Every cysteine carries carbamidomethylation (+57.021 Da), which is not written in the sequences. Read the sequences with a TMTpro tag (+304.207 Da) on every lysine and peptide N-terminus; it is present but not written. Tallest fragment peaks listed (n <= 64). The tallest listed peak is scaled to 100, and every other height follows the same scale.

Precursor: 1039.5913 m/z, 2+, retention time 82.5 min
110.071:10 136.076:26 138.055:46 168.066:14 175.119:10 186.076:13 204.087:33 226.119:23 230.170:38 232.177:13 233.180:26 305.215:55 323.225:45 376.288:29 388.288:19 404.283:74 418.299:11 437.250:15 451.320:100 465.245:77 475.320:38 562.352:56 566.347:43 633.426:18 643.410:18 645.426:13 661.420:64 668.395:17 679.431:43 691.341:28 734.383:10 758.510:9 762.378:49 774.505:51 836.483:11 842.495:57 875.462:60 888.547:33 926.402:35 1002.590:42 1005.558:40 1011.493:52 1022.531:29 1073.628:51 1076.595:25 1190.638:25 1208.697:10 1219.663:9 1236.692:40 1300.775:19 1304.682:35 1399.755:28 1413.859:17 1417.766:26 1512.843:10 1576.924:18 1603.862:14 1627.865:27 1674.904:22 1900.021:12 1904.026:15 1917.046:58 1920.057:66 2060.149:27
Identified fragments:
451.320 y1 +K
566.347 y2 +D
679.431 y3 +L
842.495 y4 +Y
1005.558 y5 +Y
1076.595 y6 +A
1190.638 y7 +N
1304.682 y8 +N
1417.766 y9 +L
1603.862 y11 +SV
1674.904 y12 +A
404.283 b1 +V
475.320 b2 +A
562.352 b3 +S
661.420 b4 +V
774.505 b5 +L
888.547 b6 +N
1002.590 b7 +N
1073.628 b8 +A
1236.692 b9 +Y
1399.755 b10 +Y
1512.843 b11 +L
1627.865 b12 +D
643.410 b4-H2O
1219.663 b9-NH3
376.288 a1
633.426 a4
1208.697 a9
136.076 immonium Y
305.215 cleaved tag
Best candidate: VASVLNNAYYLDK, 99%
Molecular formula: C83[13C]14H154N18[15N]4O27
Calculated monoisotopic mass: 2077.1705 Da
Explained intensity: 54%
Backbone bonds with an ion: 12 of 12
Protein match: Teneurin-2 (Tenm2, Q9R1K2)
Residues: 2596-2608
Taxon: Rattus norvegicus
Order taken from the database: none

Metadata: Species: Rattus norvegicus. Recorded for this sample: material: hippocampus; time: aged (70 weeks old at start); tmt mix: ethanol gavage and water gavage rats; fraction: 14. Digested with trypsin. For these measurements the instrument was Q Exactive HF.